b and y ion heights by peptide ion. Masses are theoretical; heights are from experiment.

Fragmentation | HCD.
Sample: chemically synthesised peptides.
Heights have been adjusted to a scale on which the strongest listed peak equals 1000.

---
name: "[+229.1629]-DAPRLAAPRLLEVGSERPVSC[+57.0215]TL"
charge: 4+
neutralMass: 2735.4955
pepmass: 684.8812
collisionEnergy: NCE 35
mzs: [132.102, 233.150, 335.198, 345.197, 393.238, 416.234, 511.642, 652.351, 798.109, 978.023, 1034.565]
intensities: [167, 167, 500, 833, 167, 167, 333, 333, 1000, 167, 333]
ann: ["y1", "y2", "b4 2+", "b1", "b9 3+", "b2", "b12 3+", "y18 3+", "y22 3+", "y18 2+", "y19 2+"]

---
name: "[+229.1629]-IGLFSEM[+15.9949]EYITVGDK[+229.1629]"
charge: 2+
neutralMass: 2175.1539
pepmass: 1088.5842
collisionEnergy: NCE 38
mzs: [343.254, 376.276, 400.276, 491.303, 513.360, 548.324, 647.393, 660.428, 747.460, 748.440, 861.524, 876.503, 1023.538, 1024.588, 1152.581, 1153.630, 1315.644, 1428.728]
intensities: [340, 1000, 400, 100, 420, 490, 220, 250, 130, 330, 110, 190, 20, 80, 30, 50, 20, 10]
ann: ["b1", "y1", "b2", "y2", "b3", "y3", "y4", "b4", "b5", "y5", "y6", "b6", "b7", "y7", "b8", "y8", "b9", "b10"]

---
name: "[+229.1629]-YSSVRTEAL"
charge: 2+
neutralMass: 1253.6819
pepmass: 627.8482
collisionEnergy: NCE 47
mzs: [132.102, 203.139, 393.234, 411.737, 431.735, 433.229, 462.261, 480.266, 526.782, 562.301, 567.298, 589.330, 666.366, 688.399, 775.431, 862.463, 1052.557]
intensities: [280, 180, 400, 130, 30, 20, 80, 350, 80, 20, 1000, 70, 330, 40, 50, 160, 20]
ann: ["y1", "y2", "b1", "b5 2+", "y8 2+", "y4", "b6 2+", "b2", "b7 2+", "b8 2+", "b3", "y5", "b4", "y6", "y7", "y8", "b7"]

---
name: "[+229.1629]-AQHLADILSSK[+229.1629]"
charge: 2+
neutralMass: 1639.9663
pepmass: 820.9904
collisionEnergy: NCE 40
mzs: [301.207, 376.276, 429.266, 433.240, 463.308, 538.332, 550.340, 566.325, 663.424, 679.409, 750.446, 776.508, 865.473, 891.535, 962.572, 978.557]
intensities: [1000, 850, 970, 190, 290, 570, 420, 780, 380, 360, 200, 360, 800, 110, 390, 120]
ann: ["b1", "y1", "b2", "b6 2+", "y2", "y8 2+", "y3", "b3", "y4", "b4", "b5", "y5", "b6", "y6", "y7", "b7"]

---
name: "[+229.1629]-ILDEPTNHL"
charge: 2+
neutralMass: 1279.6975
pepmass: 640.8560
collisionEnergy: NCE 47
mzs: [132.102, 269.161, 343.254, 383.204, 456.338, 571.365, 581.304, 700.408, 797.461, 898.508, 1012.551]
intensities: [10, 250, 480, 20, 190, 1000, 10, 430, 40, 20, 10]
ann: ["y1", "y2", "b1", "y3", "b2", "b3", "y5", "b4", "b5", "b6", "b7"]

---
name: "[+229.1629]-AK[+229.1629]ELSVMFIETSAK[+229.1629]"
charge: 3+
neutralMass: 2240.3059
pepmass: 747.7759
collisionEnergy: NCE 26
mzs: [301.207, 318.200, 376.276, 394.258, 439.263, 447.313, 450.800, 494.316, 534.345, 543.850, 578.318, 609.370, 635.393, 682.904, 739.446, 764.435, 803.968, 854.491, 877.519, 898.007, 900.592, 933.526, 971.060, 987.624, 1024.588, 1086.692, 1155.628, 1217.733, 1254.697, 1341.729, 1364.801, 1454.813, 1477.885]
intensities: [20, 10, 220, 50, 10, 290, 70, 110, 350, 310, 10, 660, 490, 1000, 830, 590, 850, 350, 280, 150, 10, 90, 20, 30, 180, 40, 80, 60, 20, 30, 50, 10, 20]
ann: ["b1", "y4 2+", "y1", "b3 2+", "y6 2+", "y2", "b4 2+", "b5 2+", "y3", "b6 2+", "y8 2+", "b7 2+", "y4", "b8 2+", "b9 2+", "y5", "b10 2+", "b11 2+", "y6", "b12 2+", "b4", "b13 2+", "y13 2+", "b5", "y7", "b6", "y8", "b7", "y9", "y10", "b8", "y11", "b9"]

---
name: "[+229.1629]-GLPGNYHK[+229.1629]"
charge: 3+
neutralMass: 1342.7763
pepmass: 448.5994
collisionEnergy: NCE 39
mzs: [257.171, 287.192, 338.703, 376.276, 400.276, 472.761, 497.328, 513.335, 554.350, 668.393, 676.398, 831.456]
intensities: [470, 250, 30, 1000, 910, 60, 50, 450, 330, 490, 50, 80]
ann: ["y2 2+", "b1", "y3 2+", "y1", "b2", "y6 2+", "b3", "y2", "b4", "b5", "y3", "b6"]

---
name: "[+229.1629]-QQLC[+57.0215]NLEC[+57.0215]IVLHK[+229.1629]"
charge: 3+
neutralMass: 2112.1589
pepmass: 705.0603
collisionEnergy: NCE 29
mzs: [257.171, 313.713, 358.229, 363.247, 376.276, 419.789, 486.287, 499.805, 513.335, 564.326, 599.371, 620.868, 626.419, 677.889, 725.487, 757.905, 759.402, 838.571, 869.453, 873.445, 878.476, 986.529, 998.602, 1115.572, 1127.644, 1275.602, 1388.686, 1487.755, 1600.839]
intensities: [400, 310, 60, 210, 490, 60, 80, 180, 1000, 60, 160, 30, 610, 20, 400, 30, 110, 80, 90, 140, 30, 100, 70, 180, 40, 100, 50, 40, 40]
ann: ["y2 2+", "y3 2+", "b1", "y4 2+", "y1", "y5 2+", "b2", "y6 2+", "y2", "y7 2+", "b3", "y8 2+", "y3", "y9 2+", "y4", "y10 2+", "b4", "y5", "b12 2+", "b5", "y12 2+", "b6", "y6", "b7", "y7", "b8", "b9", "b10", "b11"]

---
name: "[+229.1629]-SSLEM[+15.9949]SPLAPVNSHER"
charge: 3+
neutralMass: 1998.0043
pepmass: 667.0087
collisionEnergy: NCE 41
mzs: [175.119, 304.162, 317.202, 404.234, 419.712, 441.220, 455.230, 517.318, 528.253, 642.295, 646.361, 741.364, 793.396, 838.417, 848.432, 880.428, 909.454, 1022.538, 1090.565, 1119.591, 1206.623]
intensities: [270, 60, 70, 290, 80, 70, 10, 570, 100, 270, 1000, 160, 190, 820, 30, 290, 280, 90, 10, 110, 20]
ann: ["y1", "y2", "b1", "b2", "y7 2+", "y3", "y8 2+", "b3", "y4", "y5", "b4", "y6", "b5", "y7", "b14 2+", "b6", "y8", "y9", "b8", "y10", "y11"]

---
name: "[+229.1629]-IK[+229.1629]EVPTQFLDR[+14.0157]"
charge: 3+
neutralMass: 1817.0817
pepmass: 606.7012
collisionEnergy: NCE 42
mzs: [189.135, 304.162, 343.254, 350.760, 415.281, 417.246, 464.815, 513.342, 563.865, 564.314, 627.895, 692.373, 700.512, 701.429, 738.425, 793.420, 829.555, 890.473, 928.623, 989.541, 1118.584, 1475.842]
intensities: [930, 40, 160, 130, 1000, 50, 350, 30, 120, 40, 110, 40, 30, 10, 40, 60, 90, 230, 50, 40, 30, 10]
ann: ["y1", "y2", "b1", "b2 2+", "b3 2+", "y3", "b4 2+", "b5 2+", "b6 2+", "y4", "b7 2+", "y5", "b2", "b8 2+", "y10 2+", "y6", "b3", "y7", "b4", "y8", "y9", "y10"]

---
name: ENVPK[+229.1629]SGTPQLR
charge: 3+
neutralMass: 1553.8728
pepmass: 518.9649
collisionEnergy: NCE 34
mzs: [175.119, 244.093, 257.161, 343.161, 399.240, 513.314, 558.340, 606.867, 614.362, 656.401, 671.383, 758.416]
intensities: [40, 230, 30, 30, 40, 110, 70, 1000, 20, 70, 30, 50]
ann: ["y1", "b2", "y4 2+", "b3", "b5 2+", "y4", "y8 2+", "y9 2+", "y5", "y10 2+", "y6", "y7"]

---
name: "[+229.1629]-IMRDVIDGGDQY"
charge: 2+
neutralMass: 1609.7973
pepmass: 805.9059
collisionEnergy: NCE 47
mzs: [182.081, 343.254, 474.295, 479.291, 536.805, 565.315, 630.396, 651.340, 745.423, 844.491, 957.575, 1072.602, 1301.672]
intensities: [448, 1000, 552, 103, 379, 69, 138, 172, 483, 207, 34, 310, 69]
ann: ["y1", "b1", "b2", "b6 2+", "b7 2+", "b8 2+", "b3", "b10 2+", "b4", "b5", "b6", "b7", "b10"]